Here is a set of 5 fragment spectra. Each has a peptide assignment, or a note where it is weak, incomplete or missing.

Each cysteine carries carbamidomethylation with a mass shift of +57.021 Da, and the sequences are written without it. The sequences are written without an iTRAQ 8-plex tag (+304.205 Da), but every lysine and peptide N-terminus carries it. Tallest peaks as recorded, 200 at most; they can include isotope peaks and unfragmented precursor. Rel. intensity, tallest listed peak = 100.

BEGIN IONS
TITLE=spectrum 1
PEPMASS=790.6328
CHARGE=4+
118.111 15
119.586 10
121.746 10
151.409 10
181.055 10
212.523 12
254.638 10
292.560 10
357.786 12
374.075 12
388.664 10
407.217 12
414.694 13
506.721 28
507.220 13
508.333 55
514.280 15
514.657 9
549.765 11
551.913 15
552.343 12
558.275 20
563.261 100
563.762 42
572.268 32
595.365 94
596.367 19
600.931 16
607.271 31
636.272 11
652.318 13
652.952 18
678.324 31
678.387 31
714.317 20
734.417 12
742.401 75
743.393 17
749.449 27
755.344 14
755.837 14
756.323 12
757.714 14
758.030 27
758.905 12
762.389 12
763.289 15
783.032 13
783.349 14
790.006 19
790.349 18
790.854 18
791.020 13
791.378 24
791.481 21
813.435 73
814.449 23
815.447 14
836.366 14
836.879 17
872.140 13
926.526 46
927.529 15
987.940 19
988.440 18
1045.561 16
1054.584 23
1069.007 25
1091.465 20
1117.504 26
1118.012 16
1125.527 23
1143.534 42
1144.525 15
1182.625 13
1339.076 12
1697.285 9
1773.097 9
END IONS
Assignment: none found

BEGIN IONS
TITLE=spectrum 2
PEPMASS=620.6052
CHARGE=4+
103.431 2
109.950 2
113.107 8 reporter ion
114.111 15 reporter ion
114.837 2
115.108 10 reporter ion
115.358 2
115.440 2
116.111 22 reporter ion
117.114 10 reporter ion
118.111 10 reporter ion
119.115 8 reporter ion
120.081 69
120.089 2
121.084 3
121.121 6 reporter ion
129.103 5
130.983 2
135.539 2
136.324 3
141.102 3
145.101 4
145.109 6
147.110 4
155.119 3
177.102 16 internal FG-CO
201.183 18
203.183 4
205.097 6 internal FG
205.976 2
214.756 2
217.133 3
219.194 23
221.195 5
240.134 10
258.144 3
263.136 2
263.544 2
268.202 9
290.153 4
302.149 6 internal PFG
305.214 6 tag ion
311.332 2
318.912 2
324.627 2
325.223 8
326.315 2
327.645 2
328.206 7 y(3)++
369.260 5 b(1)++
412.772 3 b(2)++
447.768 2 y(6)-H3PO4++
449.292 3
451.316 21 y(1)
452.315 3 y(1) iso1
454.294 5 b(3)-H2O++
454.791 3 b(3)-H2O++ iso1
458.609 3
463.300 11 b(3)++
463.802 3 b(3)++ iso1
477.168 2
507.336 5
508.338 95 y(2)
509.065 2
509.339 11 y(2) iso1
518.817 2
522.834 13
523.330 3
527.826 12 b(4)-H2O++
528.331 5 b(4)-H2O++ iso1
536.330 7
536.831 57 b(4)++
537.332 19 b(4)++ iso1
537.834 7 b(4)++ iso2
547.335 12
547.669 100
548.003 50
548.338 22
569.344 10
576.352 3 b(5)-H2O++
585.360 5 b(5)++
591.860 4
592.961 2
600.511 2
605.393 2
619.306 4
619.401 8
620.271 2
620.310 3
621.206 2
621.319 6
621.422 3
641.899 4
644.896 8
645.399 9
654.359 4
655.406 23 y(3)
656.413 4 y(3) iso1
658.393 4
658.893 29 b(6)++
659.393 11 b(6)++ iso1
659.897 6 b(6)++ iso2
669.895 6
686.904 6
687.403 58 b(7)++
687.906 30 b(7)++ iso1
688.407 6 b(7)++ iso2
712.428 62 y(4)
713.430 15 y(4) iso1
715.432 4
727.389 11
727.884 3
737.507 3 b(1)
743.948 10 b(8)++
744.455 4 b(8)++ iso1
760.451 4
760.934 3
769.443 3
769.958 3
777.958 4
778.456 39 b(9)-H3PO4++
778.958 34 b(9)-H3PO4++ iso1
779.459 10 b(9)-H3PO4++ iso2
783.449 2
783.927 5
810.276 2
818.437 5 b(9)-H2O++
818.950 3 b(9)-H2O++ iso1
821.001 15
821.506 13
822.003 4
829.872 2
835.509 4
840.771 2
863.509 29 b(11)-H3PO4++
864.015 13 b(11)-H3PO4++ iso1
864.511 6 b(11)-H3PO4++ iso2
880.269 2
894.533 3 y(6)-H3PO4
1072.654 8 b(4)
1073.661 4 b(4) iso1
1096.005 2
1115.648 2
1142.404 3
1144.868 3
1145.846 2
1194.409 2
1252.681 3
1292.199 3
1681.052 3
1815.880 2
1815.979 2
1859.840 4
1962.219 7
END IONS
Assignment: KSTFPFGIS(ph)LGFGK picked at isotope +1 [0.99]
Mods: phosphorylation on S9

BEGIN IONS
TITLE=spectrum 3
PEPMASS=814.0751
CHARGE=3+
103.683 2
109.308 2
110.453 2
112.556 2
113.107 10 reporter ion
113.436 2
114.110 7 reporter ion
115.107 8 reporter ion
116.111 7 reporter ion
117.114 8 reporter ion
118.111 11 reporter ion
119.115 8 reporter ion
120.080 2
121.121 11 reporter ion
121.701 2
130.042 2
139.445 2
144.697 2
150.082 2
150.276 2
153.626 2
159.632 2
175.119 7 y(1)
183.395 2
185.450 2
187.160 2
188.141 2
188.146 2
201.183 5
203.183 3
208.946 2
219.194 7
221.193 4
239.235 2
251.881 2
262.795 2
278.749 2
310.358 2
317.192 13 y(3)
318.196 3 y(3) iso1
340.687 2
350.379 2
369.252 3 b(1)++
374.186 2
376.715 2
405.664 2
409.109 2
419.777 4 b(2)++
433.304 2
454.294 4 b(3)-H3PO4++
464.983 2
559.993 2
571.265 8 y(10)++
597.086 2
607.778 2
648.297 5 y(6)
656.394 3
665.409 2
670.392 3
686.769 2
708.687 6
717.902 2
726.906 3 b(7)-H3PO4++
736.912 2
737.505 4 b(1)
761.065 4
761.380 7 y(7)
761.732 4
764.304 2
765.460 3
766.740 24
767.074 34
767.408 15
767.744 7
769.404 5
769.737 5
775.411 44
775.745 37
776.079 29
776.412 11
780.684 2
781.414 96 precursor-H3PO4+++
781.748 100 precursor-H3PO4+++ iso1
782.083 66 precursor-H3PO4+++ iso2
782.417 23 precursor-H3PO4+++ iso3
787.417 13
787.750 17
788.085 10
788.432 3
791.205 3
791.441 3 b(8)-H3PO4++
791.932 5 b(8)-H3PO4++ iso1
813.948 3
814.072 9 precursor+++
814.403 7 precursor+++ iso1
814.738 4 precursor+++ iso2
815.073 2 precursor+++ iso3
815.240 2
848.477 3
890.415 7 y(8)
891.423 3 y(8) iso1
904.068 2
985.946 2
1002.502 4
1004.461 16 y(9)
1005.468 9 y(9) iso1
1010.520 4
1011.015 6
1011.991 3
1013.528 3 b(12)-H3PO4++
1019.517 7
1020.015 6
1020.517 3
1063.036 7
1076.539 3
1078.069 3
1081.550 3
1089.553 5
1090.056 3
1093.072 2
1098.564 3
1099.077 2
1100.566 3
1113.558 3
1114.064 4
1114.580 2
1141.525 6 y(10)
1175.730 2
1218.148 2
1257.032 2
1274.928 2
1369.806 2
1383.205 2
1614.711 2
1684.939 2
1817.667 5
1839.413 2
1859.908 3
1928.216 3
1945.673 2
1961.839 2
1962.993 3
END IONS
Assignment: KTS(ph)FFHNELSEDAAR [0.90]; or KT(ph)SFFHNELSEDAAR [0.10]
Mods: phosphorylation on S3

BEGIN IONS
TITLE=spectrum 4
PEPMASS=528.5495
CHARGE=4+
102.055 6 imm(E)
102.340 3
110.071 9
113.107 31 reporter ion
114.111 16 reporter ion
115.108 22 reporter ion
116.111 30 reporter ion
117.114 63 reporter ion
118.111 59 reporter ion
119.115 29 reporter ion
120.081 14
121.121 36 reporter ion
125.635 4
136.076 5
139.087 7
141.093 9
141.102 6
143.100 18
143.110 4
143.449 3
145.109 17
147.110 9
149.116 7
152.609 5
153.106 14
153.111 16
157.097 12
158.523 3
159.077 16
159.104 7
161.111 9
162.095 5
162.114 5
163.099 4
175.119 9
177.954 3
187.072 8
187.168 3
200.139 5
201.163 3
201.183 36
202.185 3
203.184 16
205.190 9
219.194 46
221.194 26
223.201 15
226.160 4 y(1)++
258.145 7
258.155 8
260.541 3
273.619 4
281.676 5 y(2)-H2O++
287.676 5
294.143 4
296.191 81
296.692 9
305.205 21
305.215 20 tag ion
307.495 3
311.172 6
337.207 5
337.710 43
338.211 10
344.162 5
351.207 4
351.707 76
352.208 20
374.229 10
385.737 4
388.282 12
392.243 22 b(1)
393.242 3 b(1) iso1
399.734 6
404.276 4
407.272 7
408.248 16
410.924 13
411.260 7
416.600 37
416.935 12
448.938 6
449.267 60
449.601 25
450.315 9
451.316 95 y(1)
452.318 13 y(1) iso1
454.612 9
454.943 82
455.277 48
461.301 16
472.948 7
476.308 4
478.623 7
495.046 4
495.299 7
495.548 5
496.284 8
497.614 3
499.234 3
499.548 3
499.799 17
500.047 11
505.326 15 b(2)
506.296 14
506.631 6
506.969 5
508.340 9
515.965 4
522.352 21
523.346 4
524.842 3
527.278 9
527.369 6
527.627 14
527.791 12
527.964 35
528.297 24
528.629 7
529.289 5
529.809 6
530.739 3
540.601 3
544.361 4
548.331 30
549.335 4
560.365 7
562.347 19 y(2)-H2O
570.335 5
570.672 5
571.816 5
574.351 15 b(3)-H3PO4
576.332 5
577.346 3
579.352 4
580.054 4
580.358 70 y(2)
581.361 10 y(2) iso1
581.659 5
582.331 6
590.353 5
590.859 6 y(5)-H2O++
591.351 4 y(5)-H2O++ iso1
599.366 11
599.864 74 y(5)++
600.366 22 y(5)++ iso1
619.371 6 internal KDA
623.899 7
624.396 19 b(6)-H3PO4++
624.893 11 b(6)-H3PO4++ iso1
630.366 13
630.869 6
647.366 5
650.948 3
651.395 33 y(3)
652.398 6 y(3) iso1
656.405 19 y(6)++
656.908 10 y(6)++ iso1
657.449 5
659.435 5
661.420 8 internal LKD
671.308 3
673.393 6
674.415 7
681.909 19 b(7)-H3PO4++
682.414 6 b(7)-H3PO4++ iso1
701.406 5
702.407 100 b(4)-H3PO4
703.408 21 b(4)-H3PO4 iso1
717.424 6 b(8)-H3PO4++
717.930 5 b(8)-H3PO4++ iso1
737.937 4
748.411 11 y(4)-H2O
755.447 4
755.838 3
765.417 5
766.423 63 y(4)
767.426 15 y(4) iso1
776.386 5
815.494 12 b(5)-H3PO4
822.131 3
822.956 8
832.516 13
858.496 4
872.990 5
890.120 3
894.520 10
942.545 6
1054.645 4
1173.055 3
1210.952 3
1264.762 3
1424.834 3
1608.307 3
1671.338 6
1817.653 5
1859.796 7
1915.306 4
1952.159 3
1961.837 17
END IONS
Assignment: SLS(ph)QLKDAEK [0.99]
Mods: phosphorylation on S3

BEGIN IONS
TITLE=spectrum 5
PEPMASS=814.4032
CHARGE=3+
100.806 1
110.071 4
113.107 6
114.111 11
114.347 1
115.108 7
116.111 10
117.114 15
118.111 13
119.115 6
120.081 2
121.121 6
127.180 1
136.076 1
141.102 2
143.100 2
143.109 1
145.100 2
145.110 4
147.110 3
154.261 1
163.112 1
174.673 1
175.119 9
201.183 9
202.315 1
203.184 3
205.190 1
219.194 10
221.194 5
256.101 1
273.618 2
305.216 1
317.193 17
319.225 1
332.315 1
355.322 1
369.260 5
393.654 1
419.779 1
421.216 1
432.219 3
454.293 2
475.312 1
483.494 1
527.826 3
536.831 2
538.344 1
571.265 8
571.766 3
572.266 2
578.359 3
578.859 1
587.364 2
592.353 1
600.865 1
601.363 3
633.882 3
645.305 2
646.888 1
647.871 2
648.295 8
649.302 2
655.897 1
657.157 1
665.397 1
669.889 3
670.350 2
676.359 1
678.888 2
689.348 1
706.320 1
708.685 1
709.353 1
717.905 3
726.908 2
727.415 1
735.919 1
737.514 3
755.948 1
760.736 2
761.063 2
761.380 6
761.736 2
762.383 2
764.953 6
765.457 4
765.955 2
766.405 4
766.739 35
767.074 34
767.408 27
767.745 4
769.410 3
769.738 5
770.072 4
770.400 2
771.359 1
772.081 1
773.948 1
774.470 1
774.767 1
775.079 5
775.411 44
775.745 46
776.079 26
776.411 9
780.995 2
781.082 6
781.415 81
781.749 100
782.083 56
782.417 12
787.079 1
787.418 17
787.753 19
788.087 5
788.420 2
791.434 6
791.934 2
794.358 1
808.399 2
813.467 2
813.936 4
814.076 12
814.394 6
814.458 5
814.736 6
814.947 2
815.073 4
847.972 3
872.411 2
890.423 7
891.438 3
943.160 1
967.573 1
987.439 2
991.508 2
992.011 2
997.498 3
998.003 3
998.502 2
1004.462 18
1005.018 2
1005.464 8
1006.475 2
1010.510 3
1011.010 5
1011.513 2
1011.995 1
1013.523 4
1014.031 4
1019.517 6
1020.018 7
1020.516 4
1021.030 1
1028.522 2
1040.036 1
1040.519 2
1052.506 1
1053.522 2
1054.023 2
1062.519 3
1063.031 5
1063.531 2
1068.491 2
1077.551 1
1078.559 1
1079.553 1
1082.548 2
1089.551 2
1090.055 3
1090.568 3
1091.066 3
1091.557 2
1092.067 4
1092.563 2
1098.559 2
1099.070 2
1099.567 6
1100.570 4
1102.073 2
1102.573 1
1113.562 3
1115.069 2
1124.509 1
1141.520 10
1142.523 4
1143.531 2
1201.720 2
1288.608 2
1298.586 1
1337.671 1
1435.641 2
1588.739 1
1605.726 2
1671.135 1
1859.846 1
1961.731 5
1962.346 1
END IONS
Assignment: no confident match

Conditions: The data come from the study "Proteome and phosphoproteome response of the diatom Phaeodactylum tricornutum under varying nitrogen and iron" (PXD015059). The sample was prepared from Phaeodactylum tricornutum. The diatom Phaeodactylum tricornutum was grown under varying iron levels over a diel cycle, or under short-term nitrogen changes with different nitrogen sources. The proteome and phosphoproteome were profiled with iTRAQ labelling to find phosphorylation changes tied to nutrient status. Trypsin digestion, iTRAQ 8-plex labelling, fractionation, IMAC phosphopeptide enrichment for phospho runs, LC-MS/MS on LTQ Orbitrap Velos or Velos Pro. Mass spectrometer used: LTQ Orbitrap Velos.